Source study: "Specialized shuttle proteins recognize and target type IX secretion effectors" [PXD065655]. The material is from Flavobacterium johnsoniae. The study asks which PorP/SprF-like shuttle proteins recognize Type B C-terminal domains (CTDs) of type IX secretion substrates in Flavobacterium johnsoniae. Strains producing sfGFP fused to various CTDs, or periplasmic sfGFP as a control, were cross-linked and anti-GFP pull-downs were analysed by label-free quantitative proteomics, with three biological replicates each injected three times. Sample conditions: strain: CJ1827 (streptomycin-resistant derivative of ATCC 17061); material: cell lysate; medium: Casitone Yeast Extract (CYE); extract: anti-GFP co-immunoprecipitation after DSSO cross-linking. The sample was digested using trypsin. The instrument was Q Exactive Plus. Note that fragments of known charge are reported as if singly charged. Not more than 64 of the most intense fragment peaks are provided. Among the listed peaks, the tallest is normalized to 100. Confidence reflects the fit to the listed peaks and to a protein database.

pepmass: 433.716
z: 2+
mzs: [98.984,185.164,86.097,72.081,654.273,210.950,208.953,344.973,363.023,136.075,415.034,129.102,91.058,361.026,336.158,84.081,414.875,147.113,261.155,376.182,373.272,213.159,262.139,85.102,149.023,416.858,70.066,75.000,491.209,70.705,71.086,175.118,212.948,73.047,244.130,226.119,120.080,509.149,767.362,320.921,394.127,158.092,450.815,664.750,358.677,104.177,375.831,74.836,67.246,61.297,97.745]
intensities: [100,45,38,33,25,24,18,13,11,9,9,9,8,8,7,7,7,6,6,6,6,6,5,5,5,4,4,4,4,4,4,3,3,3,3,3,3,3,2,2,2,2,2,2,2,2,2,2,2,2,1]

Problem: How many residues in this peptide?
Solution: 7 amino acid residues.

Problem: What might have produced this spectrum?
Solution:
  VIYDDNK - 0.99

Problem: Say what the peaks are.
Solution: 147.113 y1 | 261.155 y2 | 376.182 y3 | 491.209 y4 | 654.273 y5 | 767.362 y6 | 213.159 b2 | 129.102 y1-H2O | 244.130 y2-NH3 | 185.164 a2 | 394.127 internal YDD | 72.081 imm. V | 84.081 imm. K-NH3 | 86.097 imm. L/I | 136.075 imm. Y

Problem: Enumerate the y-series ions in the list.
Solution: y1, y2, y3, y4, y5 and y6.

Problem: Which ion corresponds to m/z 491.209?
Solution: Ion y4 is the peak at m/z 491.209: the last 4 residues (DDNK), charge 1+.

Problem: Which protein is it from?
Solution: SbsA Ig-like domain-containing protein (BKM63_04510, A0A1J7BXW1), residues 490 to 496 (not unique: other genes encoding it, 1).

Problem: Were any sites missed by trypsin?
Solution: No, none.